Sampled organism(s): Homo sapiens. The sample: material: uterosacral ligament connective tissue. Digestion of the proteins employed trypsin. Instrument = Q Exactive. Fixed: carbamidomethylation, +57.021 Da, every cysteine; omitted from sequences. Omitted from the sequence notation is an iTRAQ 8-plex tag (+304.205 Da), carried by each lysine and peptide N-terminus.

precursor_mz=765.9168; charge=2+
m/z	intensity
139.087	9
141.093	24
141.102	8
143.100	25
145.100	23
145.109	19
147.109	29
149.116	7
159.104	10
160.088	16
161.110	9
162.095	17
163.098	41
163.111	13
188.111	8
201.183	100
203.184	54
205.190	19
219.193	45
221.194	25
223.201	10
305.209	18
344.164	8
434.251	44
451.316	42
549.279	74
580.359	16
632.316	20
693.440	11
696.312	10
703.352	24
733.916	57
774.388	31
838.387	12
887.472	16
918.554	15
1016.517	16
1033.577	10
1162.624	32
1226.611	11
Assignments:
ion	m/z
y1 +K	451.32
y2 +E	580.36
y3 +L	693.44
b1 +E	434.25
b2 +D	549.28
b3 +M[Oxidation]	696.31
b5 +AA	838.39
y6-CH4SO	918.55
y7-CH4SO	1033.58
b3-CH4SO	632.32
b4-CH4SO	703.35
b5-CH4SO	774.39
b6-CH4SO	887.47
b7-CH4SO	1016.52
precursor-CH4SO 2+	733.92
cleaved tag	305.21
Best hit: EDM[Oxidation]AALEK
Match confidence: near certain, 99%
Error: -2.0 ppm
Matched intensity: 43%
Bond coverage: 6 of 7
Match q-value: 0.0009
Precursor neutral mass: 1529.819 Da
Order not shown by the fragments: none